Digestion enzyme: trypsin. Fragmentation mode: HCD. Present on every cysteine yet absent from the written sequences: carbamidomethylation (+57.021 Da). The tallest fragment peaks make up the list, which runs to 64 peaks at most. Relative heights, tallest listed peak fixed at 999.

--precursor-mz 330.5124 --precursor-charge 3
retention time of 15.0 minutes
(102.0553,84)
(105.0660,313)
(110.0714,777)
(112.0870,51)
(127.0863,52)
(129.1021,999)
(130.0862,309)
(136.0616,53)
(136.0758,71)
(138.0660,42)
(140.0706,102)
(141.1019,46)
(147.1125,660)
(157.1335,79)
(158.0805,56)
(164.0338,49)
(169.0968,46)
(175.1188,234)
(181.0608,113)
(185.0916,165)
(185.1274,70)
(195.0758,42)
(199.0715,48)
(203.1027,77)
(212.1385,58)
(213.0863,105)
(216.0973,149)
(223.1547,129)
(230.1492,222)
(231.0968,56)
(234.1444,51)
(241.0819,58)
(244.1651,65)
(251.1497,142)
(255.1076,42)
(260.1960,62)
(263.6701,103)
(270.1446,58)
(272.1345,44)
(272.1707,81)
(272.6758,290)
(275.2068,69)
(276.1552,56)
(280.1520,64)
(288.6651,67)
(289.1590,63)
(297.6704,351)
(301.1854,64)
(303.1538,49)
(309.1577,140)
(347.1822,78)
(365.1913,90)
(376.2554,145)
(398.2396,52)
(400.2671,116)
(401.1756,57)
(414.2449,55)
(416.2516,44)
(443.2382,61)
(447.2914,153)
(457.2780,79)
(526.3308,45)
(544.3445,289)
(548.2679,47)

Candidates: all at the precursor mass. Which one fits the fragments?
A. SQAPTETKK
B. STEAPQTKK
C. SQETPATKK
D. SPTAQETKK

Choose C, SQETPATKK.

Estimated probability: 99%
Ions assigned: 147.1125 (y1), 275.2068 (y2), 376.2554 (y3), 447.2914 (y4), 544.3445 (y5), 272.6758 (y5^2), 216.0973 (b2), 129.1021 (y1-H2O), 130.0862 (y1-NH3), 526.3308 (y5-H2O), 263.6701 (y5-H2O^2), 443.2382 (y8-NH3^2), 199.0715 (b2-NH3), 270.1446 (int TPA), 301.1854 (int ATK), 398.2396 (int PATK), 102.0553 (Imm-E)